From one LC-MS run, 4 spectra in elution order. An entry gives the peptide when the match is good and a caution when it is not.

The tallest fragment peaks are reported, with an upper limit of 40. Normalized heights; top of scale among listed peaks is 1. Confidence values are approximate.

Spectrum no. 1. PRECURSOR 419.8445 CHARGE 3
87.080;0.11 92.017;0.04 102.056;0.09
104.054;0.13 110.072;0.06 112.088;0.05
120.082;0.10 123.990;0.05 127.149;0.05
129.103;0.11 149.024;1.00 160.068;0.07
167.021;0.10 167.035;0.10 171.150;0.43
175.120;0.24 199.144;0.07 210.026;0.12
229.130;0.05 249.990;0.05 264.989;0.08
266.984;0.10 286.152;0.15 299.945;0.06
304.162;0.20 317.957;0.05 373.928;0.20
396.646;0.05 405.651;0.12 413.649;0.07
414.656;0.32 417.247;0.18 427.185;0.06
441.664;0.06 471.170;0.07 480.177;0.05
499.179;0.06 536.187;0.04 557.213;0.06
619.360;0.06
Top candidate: unassigned
Neutral mass: 1256.512 Da

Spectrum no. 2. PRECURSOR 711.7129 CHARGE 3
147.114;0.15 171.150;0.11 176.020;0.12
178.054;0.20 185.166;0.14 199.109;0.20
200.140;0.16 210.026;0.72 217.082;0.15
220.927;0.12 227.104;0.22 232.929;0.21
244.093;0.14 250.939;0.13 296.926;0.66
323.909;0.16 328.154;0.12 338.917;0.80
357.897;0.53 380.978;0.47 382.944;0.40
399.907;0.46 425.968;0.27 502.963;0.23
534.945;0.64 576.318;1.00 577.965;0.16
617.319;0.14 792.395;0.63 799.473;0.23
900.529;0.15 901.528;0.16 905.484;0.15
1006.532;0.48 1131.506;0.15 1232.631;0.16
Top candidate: no peptide assigned
Neutral mass: 2132.117 Da

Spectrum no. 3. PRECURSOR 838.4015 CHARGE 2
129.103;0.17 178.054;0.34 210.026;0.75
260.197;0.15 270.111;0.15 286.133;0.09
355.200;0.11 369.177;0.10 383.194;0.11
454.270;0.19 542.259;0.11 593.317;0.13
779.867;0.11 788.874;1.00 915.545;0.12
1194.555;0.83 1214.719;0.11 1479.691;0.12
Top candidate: VPDGISDEQAAAMMLK
Confidence in the match: 90%
Theoretical neutral mass: 1674.7957 Da | Neutral mass: 1674.788 Da
Labelled peaks: 260.197 -> y2+ +LK | 593.317 -> y5+ +AMM | 1194.555 -> y11+ | 1479.691 -> y14+ +DGI | 788.874 -> y15++ +P | 369.177 -> b4+ | 129.103 -> y1-H2O+ | 779.867 -> y15-H2O++ | 270.111 -> int. PDG | 383.194 -> int. PDGI

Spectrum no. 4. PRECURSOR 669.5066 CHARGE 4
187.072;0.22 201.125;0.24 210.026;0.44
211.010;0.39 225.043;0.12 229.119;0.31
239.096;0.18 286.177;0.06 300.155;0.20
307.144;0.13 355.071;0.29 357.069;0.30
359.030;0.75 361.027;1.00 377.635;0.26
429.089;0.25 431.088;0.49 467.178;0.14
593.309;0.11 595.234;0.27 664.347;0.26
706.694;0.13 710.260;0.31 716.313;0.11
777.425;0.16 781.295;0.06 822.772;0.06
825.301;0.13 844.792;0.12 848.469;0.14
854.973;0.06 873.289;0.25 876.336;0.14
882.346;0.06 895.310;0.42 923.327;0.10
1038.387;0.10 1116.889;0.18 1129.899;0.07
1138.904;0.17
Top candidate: unidentified
Neutral mass: 2673.997 Da

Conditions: The protein sample was treated with trypsin for digestion. The data come from Q Exactive.